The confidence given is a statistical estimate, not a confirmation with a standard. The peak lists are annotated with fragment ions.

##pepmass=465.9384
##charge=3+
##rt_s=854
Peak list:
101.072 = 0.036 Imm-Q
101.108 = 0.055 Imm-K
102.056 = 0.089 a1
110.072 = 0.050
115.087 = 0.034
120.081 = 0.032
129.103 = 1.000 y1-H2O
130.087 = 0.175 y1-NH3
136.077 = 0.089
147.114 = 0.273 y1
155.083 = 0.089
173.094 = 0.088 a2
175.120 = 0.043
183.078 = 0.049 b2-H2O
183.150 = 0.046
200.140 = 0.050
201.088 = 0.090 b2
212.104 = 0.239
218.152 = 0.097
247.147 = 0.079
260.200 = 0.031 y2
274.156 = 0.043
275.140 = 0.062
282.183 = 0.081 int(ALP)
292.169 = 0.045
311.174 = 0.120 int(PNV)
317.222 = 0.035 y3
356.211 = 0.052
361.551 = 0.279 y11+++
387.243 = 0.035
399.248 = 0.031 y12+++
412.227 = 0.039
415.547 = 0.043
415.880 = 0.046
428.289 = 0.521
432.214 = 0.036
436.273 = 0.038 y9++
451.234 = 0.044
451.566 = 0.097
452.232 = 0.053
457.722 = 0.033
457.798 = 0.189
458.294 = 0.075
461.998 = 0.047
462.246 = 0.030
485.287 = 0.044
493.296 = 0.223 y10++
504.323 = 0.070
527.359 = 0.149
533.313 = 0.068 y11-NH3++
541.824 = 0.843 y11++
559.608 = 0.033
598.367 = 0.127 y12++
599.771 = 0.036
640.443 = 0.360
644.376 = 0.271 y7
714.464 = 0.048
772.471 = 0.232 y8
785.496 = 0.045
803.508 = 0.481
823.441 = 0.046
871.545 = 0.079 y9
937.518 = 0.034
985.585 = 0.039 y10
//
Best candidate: EALPNVKGAQAGLK
Confidence in the match: 0.99
Chemical formula: C61H106N18O19
Mass error: +3.7 ppm
Explained intensity: 54%
Bonds covered: 9 of 13
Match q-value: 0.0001
Source protein: Polyribonucleotide nucleotidyltransferase (pnp, A0A8S0WH99)
Position in protein: 702-715
Probably co-isolated: KYLVPLAK, 2+, precursor 466.31. Ions: y2 218.152, b2 292.169, y4 428.289, b4 504.323, y5 527.359, y6 640.443, b6 714.464, b7 785.496, y7 803.508

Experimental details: Sample source (organism): Acididesulfobacillus acetoxydans. Sample details: strain: DSM 29876; material: cells; medium: anoxic basal medium with glycerol and yeast extract; time: mid-exponential phase; treatment: sulfate as electron acceptor (20 mM sulfate). Protein digestion was performed with trypsin. The peptide ions were fragmented by HCD; the mass spectrometer was Orbitrap Exploris 480.